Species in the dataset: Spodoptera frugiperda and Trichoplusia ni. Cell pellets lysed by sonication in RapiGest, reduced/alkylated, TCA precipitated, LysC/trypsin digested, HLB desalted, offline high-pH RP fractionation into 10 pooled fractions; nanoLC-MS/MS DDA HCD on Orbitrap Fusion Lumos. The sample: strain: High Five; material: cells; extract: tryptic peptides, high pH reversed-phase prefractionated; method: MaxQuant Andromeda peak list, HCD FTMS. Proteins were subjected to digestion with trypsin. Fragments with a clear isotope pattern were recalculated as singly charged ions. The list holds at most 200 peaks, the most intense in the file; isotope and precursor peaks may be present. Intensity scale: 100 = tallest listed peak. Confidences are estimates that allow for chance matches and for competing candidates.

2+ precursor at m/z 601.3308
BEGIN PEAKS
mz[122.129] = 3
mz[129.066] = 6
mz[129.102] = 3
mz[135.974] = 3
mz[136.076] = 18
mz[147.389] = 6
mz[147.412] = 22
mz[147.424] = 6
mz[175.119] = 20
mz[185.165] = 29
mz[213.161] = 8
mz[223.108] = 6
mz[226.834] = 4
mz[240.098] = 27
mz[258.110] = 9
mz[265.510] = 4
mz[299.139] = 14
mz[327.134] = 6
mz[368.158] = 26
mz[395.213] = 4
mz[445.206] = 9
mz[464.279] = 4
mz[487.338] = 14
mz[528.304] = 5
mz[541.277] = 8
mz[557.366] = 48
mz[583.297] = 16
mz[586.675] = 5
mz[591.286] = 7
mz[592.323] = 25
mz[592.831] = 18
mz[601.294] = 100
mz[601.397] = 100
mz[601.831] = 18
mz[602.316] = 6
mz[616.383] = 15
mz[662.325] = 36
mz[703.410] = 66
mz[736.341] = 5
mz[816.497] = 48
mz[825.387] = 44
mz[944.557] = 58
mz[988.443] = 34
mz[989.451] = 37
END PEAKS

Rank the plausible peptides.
{"EQQLSEALKR": 0.99}

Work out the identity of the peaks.
175.119	y1
240.098	b2-H2O
258.110	b2
368.158	b3-H2O
487.338	y4
528.304	y9-NH3²⁺
592.323	parent-H2O²⁺
616.383	y5
703.410	y6
816.497	y7
944.557	y8

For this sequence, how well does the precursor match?
With a calculated m/z of 601.3304, the error comes to +0.7 ppm.

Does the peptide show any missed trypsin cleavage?
After K9; 1 in total.

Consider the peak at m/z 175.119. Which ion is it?
m/z 175.119 is y1: the last residue (R), charge 1+.